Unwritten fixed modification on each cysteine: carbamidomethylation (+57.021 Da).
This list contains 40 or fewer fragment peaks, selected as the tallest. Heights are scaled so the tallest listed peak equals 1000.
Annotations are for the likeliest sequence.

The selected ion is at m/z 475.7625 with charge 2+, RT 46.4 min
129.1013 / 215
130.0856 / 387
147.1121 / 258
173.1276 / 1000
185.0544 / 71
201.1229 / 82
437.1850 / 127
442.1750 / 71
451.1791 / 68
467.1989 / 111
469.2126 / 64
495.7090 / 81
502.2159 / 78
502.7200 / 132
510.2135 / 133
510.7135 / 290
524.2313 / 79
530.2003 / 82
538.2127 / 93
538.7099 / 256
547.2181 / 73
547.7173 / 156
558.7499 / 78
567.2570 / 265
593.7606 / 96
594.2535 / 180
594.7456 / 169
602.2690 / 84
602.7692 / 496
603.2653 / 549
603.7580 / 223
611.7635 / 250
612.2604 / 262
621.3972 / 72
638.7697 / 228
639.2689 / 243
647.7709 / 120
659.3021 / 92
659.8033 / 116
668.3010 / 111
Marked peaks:
ion	m/z
y1-NH3	130.0856
y1	147.1121
y1-H2O	129.1013
y5	621.3972
Suggested sequence: DDVTLLFK
Chance of being right: 90%
Calculated mass: 949.5120 Da; Precursor error: -1.7 ppm; Protein: PeriCentriolar MatriX Deficient (pcmd-1, O62071); Protein positions: 552-559; Order not fixed by the main ion series: D1-V3, T4-F7

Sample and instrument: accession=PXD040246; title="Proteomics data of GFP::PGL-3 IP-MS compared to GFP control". This one is from Caenorhabditis elegans. Immunoprecipitation-mass spectrometry was used to identify protein components of PGL granules in heat-stressed Caenorhabditis elegans embryos. GFP::PGL-3 was pulled down with GFP-Trap beads from extracts of embryos grown at 26 °C and compared with a GFP-only control pull-down. Sample details: material: embryos; treatment: heat stress (26 °C); extract: GFP-Trap immunoprecipitation. The sample was digested using trypsin. How were the spectra acquired? On Orbitrap Exploris 480, using HCD.